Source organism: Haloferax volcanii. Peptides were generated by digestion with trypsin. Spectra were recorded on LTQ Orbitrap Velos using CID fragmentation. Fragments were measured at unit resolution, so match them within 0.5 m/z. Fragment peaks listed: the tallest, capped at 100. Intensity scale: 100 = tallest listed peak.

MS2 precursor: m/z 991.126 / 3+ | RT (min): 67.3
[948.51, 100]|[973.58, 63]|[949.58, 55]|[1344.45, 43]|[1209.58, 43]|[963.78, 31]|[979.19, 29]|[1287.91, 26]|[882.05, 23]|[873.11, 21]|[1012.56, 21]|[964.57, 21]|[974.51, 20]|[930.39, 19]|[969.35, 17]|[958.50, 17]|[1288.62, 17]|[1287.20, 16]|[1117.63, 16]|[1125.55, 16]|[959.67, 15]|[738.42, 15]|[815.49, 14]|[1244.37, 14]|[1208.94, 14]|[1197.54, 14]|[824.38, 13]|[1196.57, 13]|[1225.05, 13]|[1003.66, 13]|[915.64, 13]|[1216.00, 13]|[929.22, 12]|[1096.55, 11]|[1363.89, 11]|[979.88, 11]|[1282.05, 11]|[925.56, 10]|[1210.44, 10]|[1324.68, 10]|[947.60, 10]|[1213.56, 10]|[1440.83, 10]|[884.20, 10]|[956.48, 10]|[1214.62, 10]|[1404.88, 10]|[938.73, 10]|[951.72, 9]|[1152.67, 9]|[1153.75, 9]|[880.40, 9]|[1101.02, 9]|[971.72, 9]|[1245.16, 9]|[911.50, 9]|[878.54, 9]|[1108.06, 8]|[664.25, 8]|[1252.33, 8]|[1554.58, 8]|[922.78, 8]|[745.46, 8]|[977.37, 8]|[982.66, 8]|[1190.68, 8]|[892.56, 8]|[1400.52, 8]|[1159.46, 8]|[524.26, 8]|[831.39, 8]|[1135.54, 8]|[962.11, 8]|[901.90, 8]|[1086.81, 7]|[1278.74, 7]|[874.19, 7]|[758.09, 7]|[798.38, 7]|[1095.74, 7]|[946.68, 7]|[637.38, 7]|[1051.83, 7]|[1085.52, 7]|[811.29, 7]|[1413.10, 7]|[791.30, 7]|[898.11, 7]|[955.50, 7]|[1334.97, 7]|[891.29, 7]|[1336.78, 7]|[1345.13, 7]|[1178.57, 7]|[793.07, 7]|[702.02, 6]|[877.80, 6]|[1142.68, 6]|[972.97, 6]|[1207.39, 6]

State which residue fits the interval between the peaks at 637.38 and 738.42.
Between the peaks lies a gap of 101.04, matching threonine (T), for which the residue mass is 101.05.

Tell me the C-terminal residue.
K, that is, lysine.

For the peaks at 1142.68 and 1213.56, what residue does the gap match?
The gap is 70.88, which matches alanine (A), residue mass 71.04.

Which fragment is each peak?
mz,ion
524.26,y(4)+
637.38,y(5)+
738.42,y(6)+
948.51,y(8)+
1095.74,y(9)+
1152.67,y(10)+
1209.58,y(11)+
1324.68,y(12)+
1554.58,y(14)+
915.64,y(17)++
979.88,y(18)++
1208.94,y(22)++
1244.37,y(23)++
1287.91,y(24)++
1344.45,y(25)++
1142.68,b(11)+
1213.56,b(12)+
824.38,b(16)++
882.05,b(17)++
938.73,b(19)++
1012.56,b(20)++
1117.63,b(22)++
1225.05,b(24)++
1282.05,b(25)++
1363.89,b(26)++
1135.54,y(10)-NH3+
1125.55,b(11)-NH3+
1196.57,b(12)-NH3+
815.49,b(16)-H2O++
949.58,y(8)+ isotope
1210.44,y(11)+ isotope
1214.62,b(12)+ isotope

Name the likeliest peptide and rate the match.
QGVISAGRDEEAGM[Oxidation]DDDGGFPITIDYVK
Chance of being right: 99%

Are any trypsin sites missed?
missed=1; after R8.

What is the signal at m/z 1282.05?
The ion b(25)++ gives the peak at m/z 1282.05; it corresponds to the first 25 residues (QGVISAGRDEEAGMDDDGGFPITID), charge 2+.